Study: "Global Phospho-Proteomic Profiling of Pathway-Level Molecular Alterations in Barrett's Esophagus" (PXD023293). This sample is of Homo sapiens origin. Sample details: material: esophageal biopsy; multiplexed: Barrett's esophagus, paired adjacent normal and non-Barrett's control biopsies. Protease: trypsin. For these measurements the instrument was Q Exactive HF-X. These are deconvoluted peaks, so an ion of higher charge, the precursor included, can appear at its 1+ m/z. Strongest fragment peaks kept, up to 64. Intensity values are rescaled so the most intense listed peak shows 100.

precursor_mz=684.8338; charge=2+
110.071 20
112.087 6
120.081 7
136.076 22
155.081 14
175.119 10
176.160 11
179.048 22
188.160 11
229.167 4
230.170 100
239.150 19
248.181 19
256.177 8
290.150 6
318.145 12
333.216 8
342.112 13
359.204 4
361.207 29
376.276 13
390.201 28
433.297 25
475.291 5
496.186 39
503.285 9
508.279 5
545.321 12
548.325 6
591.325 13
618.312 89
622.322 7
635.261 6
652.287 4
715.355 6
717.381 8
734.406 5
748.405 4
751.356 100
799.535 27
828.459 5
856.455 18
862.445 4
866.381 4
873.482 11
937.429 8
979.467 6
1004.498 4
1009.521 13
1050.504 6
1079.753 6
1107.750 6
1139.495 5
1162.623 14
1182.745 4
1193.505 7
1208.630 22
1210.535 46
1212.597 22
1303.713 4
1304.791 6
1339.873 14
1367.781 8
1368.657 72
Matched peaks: imm R-NH3 = 112.09; imm Y = 136.08; y1 = 179.05; intact tag = 230.17; internal-PGY = 318.15; y2 = 342.11; b1 = 390.20; a2 = 475.29; y4 = 496.19; b2 = 503.29; b3 = 618.31; y5-NH3 = 635.26; y5 = 652.29; b4 = 717.38; y6 = 751.36; b5-NH3 = 856.46; y7 = 866.38; b5 = 873.48; y8 = 979.47; precursor = 1368.66
Best match: [TMT6plex]-C[Carbamidomethyl]IDVRPGYC[Carbamidomethyl]
Probability correct: 0.99
Chemical formula: C55[13C]4H94N15[15N]O17S2
Calculated monoisotopic mass: 1367.6529 Da
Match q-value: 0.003
Protein match: Fibrillin-1 (FBN1, P35555)
Protein's organism: Homo sapiens
Precursor neutral mass: 1367.653 Da
Peptide ends: one end was not made by the enzyme
Residues whose order the peaks leave open: P6-G7